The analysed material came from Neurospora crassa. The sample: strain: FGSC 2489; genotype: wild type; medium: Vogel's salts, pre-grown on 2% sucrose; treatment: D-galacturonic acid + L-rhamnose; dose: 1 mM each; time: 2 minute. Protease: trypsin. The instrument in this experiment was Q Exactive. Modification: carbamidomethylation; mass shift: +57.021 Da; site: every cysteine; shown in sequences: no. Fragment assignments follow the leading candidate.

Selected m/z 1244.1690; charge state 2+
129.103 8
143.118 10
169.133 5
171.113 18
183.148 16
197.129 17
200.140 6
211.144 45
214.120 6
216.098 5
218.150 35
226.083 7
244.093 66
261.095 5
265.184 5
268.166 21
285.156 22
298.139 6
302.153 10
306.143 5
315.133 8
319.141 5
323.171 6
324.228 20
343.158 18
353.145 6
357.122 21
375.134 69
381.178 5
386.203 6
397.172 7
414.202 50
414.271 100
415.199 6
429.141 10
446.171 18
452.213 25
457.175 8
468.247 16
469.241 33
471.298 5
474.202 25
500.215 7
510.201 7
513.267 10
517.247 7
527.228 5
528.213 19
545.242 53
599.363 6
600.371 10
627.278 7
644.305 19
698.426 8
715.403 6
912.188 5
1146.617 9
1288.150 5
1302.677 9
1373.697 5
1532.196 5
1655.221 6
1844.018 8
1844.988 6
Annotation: 129.103 y1-H2O+ | 143.118 a2+ | 171.113 b2+ | 200.140 y2-H2O+ | 218.150 y2+ | 268.166 int. PVA | 285.156 b3+ | 319.141 int. NGF | 324.228 int. PLI | 357.122 int. NEM-H2O | 375.134 int. NEM | 386.203 a4+ | 397.172 b4-NH3+ | 414.202 b4+ | 414.271 y4+ | 471.298 int. PLIF | 474.202 int. VNEM | 517.247 a5+ | 527.228 b5-H2O+ | 528.213 b5-NH3+ | 545.242 b5+ | 600.371 y6+ | 627.278 b6-NH3+ | 644.305 b6+ | 715.403 y7+ | 1146.617 y11+ | 1844.018 y18+
Best match: AVNEMVPLIFAGVNGFLDSVPVAK [0.90]
Formula: C115H183N27O32S
Precursor error: -0.3 ppm
Explained intensity: 57%
Bond coverage: 10 of 23
Source protein: ATP synthase subunit alpha, mitochondrial (atp-1, P37211)
Residues: 478-501
Taxon: Neurospora crassa
Cleavage: one end was not made by the enzyme
Order not fixed by the main ion series: A1-V2, P7-V13, N14-L17, S19-V20, P21-V22, A23-K24